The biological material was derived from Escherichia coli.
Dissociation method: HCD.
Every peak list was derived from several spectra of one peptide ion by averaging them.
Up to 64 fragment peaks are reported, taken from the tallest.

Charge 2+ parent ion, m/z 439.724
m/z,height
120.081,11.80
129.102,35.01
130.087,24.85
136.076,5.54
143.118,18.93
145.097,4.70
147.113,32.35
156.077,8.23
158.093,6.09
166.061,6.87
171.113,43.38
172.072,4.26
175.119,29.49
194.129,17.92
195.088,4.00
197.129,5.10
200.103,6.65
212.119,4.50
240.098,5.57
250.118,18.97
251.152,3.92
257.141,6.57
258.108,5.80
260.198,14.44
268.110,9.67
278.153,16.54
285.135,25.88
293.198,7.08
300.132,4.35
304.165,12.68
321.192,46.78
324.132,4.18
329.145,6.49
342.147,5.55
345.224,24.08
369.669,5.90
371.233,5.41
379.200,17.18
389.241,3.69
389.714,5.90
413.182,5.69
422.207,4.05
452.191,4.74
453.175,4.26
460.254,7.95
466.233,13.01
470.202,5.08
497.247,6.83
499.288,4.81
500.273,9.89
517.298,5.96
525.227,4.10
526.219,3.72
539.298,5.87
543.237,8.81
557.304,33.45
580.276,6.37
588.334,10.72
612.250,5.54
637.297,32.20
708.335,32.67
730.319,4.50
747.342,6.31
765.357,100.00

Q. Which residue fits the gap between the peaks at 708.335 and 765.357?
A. The distance between the peaks is 57.022, which fits the residue mass of glycine (G), 57.021.

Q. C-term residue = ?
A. Lysine, symbol K.

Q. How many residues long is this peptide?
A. 9 residues in total.

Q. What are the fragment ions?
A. 147.113 -> y1 +K | 278.153 -> y2 +M | 379.200 -> y3 +T | 466.233 -> y4 +S | 580.276 -> y5 +N | 637.297 -> y6 +G | 708.335 -> y7 +A | 765.357 -> y8 +G | 171.113 -> b2 +LG | 129.102 -> y1-H2O | 130.087 -> y1-NH3 | 747.342 -> y8-H2O | 143.118 -> a2 | 172.072 -> int. GN | 300.132 -> int. GAGN

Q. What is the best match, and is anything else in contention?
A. LGAGNSTMK
Confidence: 0.99

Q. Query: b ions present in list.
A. b2.

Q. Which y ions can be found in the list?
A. y1, y2, y3, y4, y5, y6, y7 and y8.

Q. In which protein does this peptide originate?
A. Putative anti-FlhC(2)FlhD(4) factor YdiV (ydiV, P76204), residues 144 to 152.

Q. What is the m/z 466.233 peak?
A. The identity of the m/z 466.233 peak is y4: the last 4 residues (STMK), charge 1+.